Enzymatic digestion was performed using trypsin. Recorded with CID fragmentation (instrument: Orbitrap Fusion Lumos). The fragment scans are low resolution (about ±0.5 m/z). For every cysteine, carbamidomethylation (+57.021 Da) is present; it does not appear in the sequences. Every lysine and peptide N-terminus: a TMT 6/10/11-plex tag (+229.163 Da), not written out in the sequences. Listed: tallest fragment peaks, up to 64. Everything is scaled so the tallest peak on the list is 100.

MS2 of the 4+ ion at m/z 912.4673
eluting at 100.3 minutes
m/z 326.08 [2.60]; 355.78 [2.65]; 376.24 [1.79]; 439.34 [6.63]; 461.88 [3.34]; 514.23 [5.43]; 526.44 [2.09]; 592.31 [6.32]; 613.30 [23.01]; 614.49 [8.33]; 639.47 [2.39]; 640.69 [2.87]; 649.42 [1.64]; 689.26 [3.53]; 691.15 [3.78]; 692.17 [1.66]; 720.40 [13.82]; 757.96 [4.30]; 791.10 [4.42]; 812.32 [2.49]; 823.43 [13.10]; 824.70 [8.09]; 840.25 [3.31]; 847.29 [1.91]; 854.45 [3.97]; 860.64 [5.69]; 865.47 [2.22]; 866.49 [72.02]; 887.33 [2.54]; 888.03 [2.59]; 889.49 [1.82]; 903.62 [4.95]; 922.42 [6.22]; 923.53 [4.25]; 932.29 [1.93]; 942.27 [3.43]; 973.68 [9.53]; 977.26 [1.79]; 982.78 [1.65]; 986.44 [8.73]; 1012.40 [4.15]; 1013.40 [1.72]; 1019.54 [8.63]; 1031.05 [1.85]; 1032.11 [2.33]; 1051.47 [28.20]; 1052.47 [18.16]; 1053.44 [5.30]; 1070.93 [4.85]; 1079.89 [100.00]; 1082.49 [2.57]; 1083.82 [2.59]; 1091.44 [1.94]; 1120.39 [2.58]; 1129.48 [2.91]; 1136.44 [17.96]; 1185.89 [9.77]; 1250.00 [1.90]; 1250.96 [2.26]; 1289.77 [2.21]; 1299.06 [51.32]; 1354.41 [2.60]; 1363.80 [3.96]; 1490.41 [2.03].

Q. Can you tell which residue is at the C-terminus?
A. It is lysine (K).

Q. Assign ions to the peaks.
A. y1 at 376.24 | y3 at 592.31 | y5 at 854.45 | y12^2 at 887.33 | y14^2 at 973.68 | y16^2 at 1079.89 | y16^3 at 720.40 | y17^2 at 1136.44 | y18^2 at 1185.89 | y20^2 at 1299.06 | y20^3 at 866.49 | b3 at 514.23 | b4 at 613.30 | b6 at 823.43 | b7 at 922.42 | b8 at 1051.47 | b24^3 at 986.44 | b25^3 at 1019.54 | b4 M+1 at 614.49 | b7 M+1 at 923.53 | b8 M+1 at 1052.47

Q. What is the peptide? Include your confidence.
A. NGLVPIVEPEVLPDGDHDLEHCQYVSEK
Reliability: 99%

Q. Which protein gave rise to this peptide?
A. Fructose-bisphosphate aldolase B (Aldob, Q91Y97), residues 181 to 208.